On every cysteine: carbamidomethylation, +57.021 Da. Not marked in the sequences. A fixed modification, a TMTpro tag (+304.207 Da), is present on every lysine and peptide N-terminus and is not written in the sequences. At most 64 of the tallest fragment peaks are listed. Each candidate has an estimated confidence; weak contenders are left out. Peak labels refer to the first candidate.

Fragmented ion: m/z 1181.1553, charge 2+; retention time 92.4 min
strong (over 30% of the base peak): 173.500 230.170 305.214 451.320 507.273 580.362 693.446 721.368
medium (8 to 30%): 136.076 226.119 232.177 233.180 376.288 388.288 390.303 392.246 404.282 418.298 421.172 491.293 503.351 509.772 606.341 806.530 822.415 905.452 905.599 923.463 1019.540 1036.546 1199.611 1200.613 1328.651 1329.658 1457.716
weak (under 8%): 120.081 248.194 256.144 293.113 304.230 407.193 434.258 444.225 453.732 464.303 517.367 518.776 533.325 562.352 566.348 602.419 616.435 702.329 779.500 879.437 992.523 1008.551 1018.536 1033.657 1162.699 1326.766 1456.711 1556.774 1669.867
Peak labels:
y(1)	451.320
b(2)	507.273
b(4)	721.368
y(2)	580.362
intact tag	305.214
y(3)	693.446
y(4)	806.530
b(7)	1036.546
b(6)	923.463
b(1)	392.246
b(3)	606.341
b(5)	822.415
b(6)-H2O	905.452
b(9) isotope	1329.658
b(8) isotope	1200.613
b(9)	1328.651
b(10) isotope	1457.716
b(8)	1199.611
y(5)	905.599
Imm-Y	136.076
internal-YEQ	421.172
b(10)	1456.711
b(7)-H2O	1018.536
y(7)	1162.699
internal-YE	293.113
y(6)	1033.657
y(2)-H2O	562.352
a(7)	1008.551
Peptide matches:
- SDVDTTLYEQVLLEK, probability 99%
Modified residues: only the fixed ones
Matched intensity: 62%
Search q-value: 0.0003
Organism: Rattus norvegicus
Order not shown by the fragments: none

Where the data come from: Species: Rattus norvegicus. Conditions of this sample: material: whole brain. Digestion protease: trypsin. Run on Orbitrap Fusion, fragmented with HCD.